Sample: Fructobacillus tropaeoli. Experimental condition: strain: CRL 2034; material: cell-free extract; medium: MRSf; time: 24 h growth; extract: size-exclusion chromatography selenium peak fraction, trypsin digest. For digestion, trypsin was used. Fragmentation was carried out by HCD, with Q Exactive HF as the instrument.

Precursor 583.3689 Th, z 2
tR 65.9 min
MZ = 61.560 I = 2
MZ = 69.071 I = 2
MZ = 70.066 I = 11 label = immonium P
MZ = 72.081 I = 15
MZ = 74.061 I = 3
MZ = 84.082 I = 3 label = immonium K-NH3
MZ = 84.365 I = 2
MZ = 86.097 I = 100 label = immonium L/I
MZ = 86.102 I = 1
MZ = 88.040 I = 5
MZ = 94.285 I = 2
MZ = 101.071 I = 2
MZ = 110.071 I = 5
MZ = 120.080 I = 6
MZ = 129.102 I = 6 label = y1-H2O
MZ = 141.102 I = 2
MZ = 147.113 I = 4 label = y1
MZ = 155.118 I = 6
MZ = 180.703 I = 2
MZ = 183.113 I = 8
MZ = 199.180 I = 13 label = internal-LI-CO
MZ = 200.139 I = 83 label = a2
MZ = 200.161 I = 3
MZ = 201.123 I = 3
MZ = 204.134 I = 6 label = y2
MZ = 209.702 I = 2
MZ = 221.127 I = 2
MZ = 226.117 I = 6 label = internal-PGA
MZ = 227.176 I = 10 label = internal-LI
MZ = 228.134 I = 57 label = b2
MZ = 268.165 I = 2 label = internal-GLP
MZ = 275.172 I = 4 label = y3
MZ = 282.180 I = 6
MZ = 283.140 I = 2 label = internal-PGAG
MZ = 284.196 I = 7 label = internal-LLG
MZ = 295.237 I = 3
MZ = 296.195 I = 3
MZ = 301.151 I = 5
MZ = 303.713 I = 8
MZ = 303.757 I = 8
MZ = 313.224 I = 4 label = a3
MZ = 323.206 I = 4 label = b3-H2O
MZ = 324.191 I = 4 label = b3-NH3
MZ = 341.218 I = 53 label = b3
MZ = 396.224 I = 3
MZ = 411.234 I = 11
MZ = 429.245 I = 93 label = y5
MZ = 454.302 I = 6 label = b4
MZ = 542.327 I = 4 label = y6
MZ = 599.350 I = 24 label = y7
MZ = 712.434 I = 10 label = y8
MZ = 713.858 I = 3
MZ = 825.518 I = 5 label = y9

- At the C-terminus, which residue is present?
  K, lysine.

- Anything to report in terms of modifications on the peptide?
  None to report.

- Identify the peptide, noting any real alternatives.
  NLILLGLPGAGK
Estimated confidence: 99%
Alternatives: -

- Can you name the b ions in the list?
  b2, b3 and b4.

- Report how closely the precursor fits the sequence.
  Theory gives m/z 583.3688; the error is then +0.2 ppm.